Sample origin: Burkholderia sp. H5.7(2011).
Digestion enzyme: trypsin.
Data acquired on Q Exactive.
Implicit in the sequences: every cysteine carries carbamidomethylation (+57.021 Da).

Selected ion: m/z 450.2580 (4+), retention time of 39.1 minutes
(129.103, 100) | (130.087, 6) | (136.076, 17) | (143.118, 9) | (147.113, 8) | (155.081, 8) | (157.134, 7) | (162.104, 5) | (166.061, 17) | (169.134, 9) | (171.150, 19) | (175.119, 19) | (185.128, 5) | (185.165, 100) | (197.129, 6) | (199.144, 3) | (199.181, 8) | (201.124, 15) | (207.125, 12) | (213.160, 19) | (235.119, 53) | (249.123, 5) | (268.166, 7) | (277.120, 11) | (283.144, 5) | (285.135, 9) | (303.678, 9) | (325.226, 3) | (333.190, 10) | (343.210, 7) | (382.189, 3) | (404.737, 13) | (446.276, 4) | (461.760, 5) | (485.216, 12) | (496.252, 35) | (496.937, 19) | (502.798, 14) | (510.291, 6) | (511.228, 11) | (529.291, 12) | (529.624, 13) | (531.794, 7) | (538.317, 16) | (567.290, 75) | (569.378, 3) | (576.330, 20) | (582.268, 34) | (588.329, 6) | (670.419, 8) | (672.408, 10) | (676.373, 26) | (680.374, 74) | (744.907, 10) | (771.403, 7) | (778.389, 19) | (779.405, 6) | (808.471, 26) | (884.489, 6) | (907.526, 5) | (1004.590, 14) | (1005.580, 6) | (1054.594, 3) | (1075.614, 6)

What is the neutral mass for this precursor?
Computed: 1797.003 Da. Method: (m/z − 1.00728) × 4.

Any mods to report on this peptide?
No, none.

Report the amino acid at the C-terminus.
R = arginine.

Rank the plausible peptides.
LVPHFEAPVKLAYSAR (prob. 0.99)

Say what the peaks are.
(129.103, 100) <none> | (130.087, 6) <none> | (136.076, 17) <Y immonium> | (143.118, 9) <none> | (147.113, 8) <none> | (155.081, 8) <none> | (157.134, 7) <internal LA-CO> | (162.104, 5) <none> | (166.061, 17) <none> | (169.134, 9) <internal VP-CO> | (171.150, 19) <none> | (175.119, 19) <y1> | (185.128, 5) <internal LA> | (185.165, 100) <a2> | (197.129, 6) <internal VP> | (199.144, 3) <none> | (199.181, 8) <none> | (201.124, 15) <none> | (207.125, 12) <internal PH-CO> | (213.160, 19) <b2> | (235.119, 53) <internal PH> | (249.123, 5) <internal FE-CO> | (268.166, 7) <internal APV> | (277.120, 11) <internal FE> | (283.144, 5) <none> | (285.135, 9) <internal HF> | (303.678, 9) <none> | (325.226, 3) <internal PVK> | (333.190, 10) <y3> | (343.210, 7) <none> | (382.189, 3) <internal PHF> | (404.737, 13) <y7++> | (446.276, 4) <none> | (461.760, 5) <none> | (485.216, 12) <internal HFEA> | (496.252, 35) <y4> | (496.937, 19) <y13+++> | (502.798, 14) <y9++> | (510.291, 6) <none> | (511.228, 11) <internal PHFE> | (529.291, 12) <y14+++> | (529.624, 13) <y14+++ 13C> | (531.794, 7) <none> | (538.317, 16) <y10++> | (567.290, 75) <y5> | (569.378, 3) <none> | (576.330, 20) <b5-H2O> | (582.268, 34) <internal PHFEA> | (588.329, 6) <none> | (670.419, 8) <none> | (672.408, 10) <internal PVKLAY> | (676.373, 26) <y12++> | (680.374, 74) <y6> | (744.907, 10) <y13++> | (771.403, 7) <none> | (778.389, 19) <none> | (779.405, 6) <none> | (808.471, 26) <y7> | (884.489, 6) <none> | (907.526, 5) <none> | (1004.590, 14) <y9> | (1005.580, 6) <none> | (1054.594, 3) <none> | (1075.614, 6) <none>

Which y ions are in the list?
y1, y3, y4, y5, y6, y7, y9, y10, y12, y13 and y14.

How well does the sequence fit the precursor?
Using the theoretical m/z of 450.2557, one obtains an error of +5.1 ppm.